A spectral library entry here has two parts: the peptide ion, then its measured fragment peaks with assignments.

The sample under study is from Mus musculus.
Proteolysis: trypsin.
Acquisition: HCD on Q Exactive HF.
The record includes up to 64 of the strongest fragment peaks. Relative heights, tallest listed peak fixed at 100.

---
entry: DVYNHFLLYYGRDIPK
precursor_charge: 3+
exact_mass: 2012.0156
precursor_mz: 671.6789
ms2:
  101.0713: 8.4
  102.0552: 9.7
  104.0533: 12.2
  110.0715: 32.8  # immonium H
  120.0809: 49.2  # immonium F
  129.1026: 39.9  # y1-H2O
  130.0862: 23.8  # y1-NH3
  134.9936: 7.9
  136.0757: 100.0  # immonium Y
  147.1128: 51.1  # y1
  171.1130: 11.1
  173.1290: 22.6
  187.1080: 51.7  # a2
  201.1231: 16.0
  204.1341: 8.4
  207.1125: 8.2
  214.0823: 21.2
  215.1032: 11.6  # b2
  215.1397: 8.7
  217.1367: 9.7
  221.0920: 12.7
  226.1550: 10.3  # y2-H2O
  228.1352: 8.8
  244.1650: 37.5  # y2
  249.0871: 17.1
  249.1234: 10.0
  257.1261: 7.9
  260.1971: 27.3
  299.1708: 12.0
  301.3101: 28.3
  317.1814: 8.5
  318.1083: 14.8
  336.1177: 14.6
  500.2842: 9.4
  644.3253: 10.4
  657.4299: 10.9
  665.3736: 17.3
  666.0061: 9.5  # parent-NH3³⁺
  685.4016: 8.9  # y6
  702.3807: 15.6
  702.8732: 10.7
  715.8975: 32.8
  721.8513: 8.0
  756.4995: 15.7
  761.4117: 8.0  # y12²⁺
  766.4240: 65.4
  771.3822: 10.0  # b12²⁺
  818.4380: 9.0  # y13²⁺
  819.4194: 7.9
  820.3995: 7.8
  828.8939: 39.1  # b13²⁺
  830.4456: 9.3  # y7-H2O
  839.9596: 33.0
  848.4592: 18.0  # y7
  874.9618: 9.1
  877.9153: 19.6
  883.4709: 37.5
  889.4203: 8.3  # b7
  904.9983: 15.8
  929.4976: 11.4
  942.5549: 20.3
  999.5807: 71.4
  1011.5106: 9.6  # y8
  1012.5356: 8.1
Probability correct: 0.99

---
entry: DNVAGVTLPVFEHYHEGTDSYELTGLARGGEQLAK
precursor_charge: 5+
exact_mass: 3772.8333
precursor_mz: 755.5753
ms2:
  111.3819: 6.1
  111.4192: 4.9
  129.1023: 16.8  # y1-H2O
  130.0863: 4.0  # y1-NH3
  136.0756: 5.8  # immonium Y
  147.1126: 9.1  # y1
  157.0972: 4.6  # GV internal
  169.1332: 7.6  # PV-CO internal
  185.0556: 9.1
  187.1440: 17.4  # TL-CO internal
  195.0399: 4.0
  197.1281: 7.2  # PV internal
  201.1223: 4.8  # y2-NH3
  202.0820: 7.6  # a2
  212.0664: 8.8  # b2-H2O
  213.0501: 8.9  # b2-NH3
  215.1391: 6.3  # TL internal
  218.1503: 7.4  # y2
  228.1337: 7.3  # VAG internal
  230.0770: 100.0  # b2
  240.1340: 12.4  # GVT-H2O internal
  258.1444: 18.2  # GVT internal
  284.1237: 7.4
  301.1517: 8.6  # a3
  301.3421: 4.9
  311.1708: 9.2
  325.1866: 4.8
  329.1452: 27.5  # b3
  329.1835: 6.8  # AGVT internal
  353.2182: 7.4
  355.1607: 4.6
  373.2077: 5.1
  396.2626: 4.1
  400.1839: 4.6  # b4
  414.2689: 5.2
  424.2545: 8.8
  442.2667: 5.8  # y4-NH3
  600.8369: 4.0  # y12²⁺
  657.3901: 5.0
  721.9001: 5.0  # y14²⁺
  751.8690: 16.6
  752.1172: 26.6
  752.3658: 29.1
  773.3635: 4.0  # PVFEHY internal
  846.3450: 4.0
  846.9480: 5.3  # y16²⁺
  847.4694: 4.8
  903.4021: 4.3
  936.7843: 13.0  # y25³⁺
  969.8085: 4.1  # y26³⁺
  970.1370: 8.9  # y26³⁺ isotope
  973.4738: 4.2
  983.4957: 8.5  # y19²⁺
  996.1614: 4.6
  996.4800: 9.2
  1002.1503: 74.5  # y27³⁺
  1003.8076: 9.8
  1039.8402: 9.1  # y28³⁺
  1040.8268: 6.9
  1048.0178: 4.6  # y20²⁺
  1073.5294: 10.6  # y29³⁺
  1116.5513: 10.1  # y21²⁺
  1198.0720: 5.0  # y22²⁺
  1394.6573: 4.2
Probability correct: 0.99

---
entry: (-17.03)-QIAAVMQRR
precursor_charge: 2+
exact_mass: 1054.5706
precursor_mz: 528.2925
ms2:
  101.0712: 3.6  # immonium Q
  102.0551: 5.3
  110.0715: 16.8
  112.0870: 10.7  # immonium R-NH3
  115.0866: 3.6
  120.0809: 24.2
  129.0657: 4.9
  129.1023: 20.9
  130.0865: 11.9
  132.0806: 23.7
  136.0756: 18.0
  143.1175: 6.2
  147.1125: 22.5
  175.1187: 29.8  # y1
  197.1282: 16.3  # a2
  201.1384: 93.2
  215.1388: 5.6
  216.5196: 5.5
  216.6113: 17.7
  216.6360: 10.7
  219.1123: 5.0
  229.1334: 59.3
  257.1278: 61.8
  268.1652: 4.1  # a3
  295.6634: 3.7  # y4²⁺
  296.1600: 43.1  # b3
  301.3309: 8.1
  310.1747: 11.9
  339.2015: 8.9  # a4
  345.1969: 3.9  # y5²⁺
  358.1833: 4.1
  367.1968: 36.1  # b4
  380.7140: 6.4  # y6²⁺
  397.1709: 5.5
  404.2503: 8.7
  406.7095: 10.1
  416.2322: 5.0  # y7²⁺
  438.2698: 4.1  # a5
  442.2518: 12.5  # y3-NH3
  466.2648: 8.8  # b5
  500.2794: 3.9
  519.2828: 5.7  # parent-H2O²⁺
  530.2787: 5.6
  548.2954: 3.7
  555.2413: 5.3
  556.2642: 3.5
  573.2918: 41.3  # y4-NH3
  575.2900: 3.7
  590.3176: 4.4  # y4
  626.3087: 4.0
  636.3026: 4.3
  654.3076: 9.8
  657.4413: 4.8
  672.3589: 23.2  # y5-NH3
  689.3864: 3.6  # y5
  703.3605: 35.4
  712.3412: 3.9
  743.3939: 11.6  # y6-NH3
  782.3990: 6.4
  800.4126: 100.0
  814.4375: 5.0  # y7-NH3
  881.4619: 5.6  # b8
  899.4743: 13.4
  959.4802: 4.6
Probability correct: 0.99

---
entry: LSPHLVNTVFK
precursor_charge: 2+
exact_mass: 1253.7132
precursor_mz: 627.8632
ms2:
  101.0714: 16.6
  102.0555: 12.2
  104.0533: 7.4
  110.0716: 33.3  # immonium H
  120.0809: 73.7  # immonium F
  129.1023: 60.4  # y1-H2O
  130.0863: 30.0  # y1-NH3
  136.0756: 30.8
  147.1126: 54.6  # y1
  159.0917: 12.3
  166.0615: 17.1
  173.1286: 18.2  # a2
  197.1289: 7.5
  201.1225: 18.3  # b2
  204.1341: 13.9
  207.1240: 15.6  # PH-CO internal
  216.0972: 31.1  # NT internal
  216.1366: 18.2
  218.1482: 9.9
  218.1712: 18.1
  218.1945: 8.5
  233.1651: 9.1
  235.1189: 64.0  # PH internal
  244.1665: 8.8
  251.1495: 13.3  # HL internal
  276.1713: 7.4  # y2-H2O
  294.1814: 56.7  # y2
  301.3121: 13.2
  367.1975: 10.2
  368.2003: 11.6
  372.1941: 11.4
  384.7096: 7.4
  385.2103: 8.3
  435.2340: 10.1  # b4
  440.2732: 8.6
  479.2787: 95.3  # y8²⁺
  484.2743: 16.7
  494.2963: 6.7  # y4
  515.2897: 7.5
  518.7997: 9.6  # y9-H2O²⁺
  527.8055: 100.0  # y9²⁺
  548.3174: 8.2  # b5
  571.3217: 11.3  # y10²⁺
  576.3139: 9.4
  608.3375: 12.5  # y5
  618.3437: 17.6
  684.2801: 6.6
  685.2912: 12.1
  707.4075: 43.8  # y6
  711.3860: 9.2
  712.3894: 12.2
  748.8796: 11.9
  750.8934: 8.0
  751.4001: 14.4
  761.4297: 13.1  # b7
  768.4074: 30.7
  769.4124: 34.5
  796.3264: 9.9
  820.4915: 67.9  # y7
  844.4608: 9.4  # b8-H2O
  882.4938: 7.8
  953.4651: 11.0
  957.5521: 21.3  # y8
  1054.6055: 15.5  # y9
Probability correct: 0.99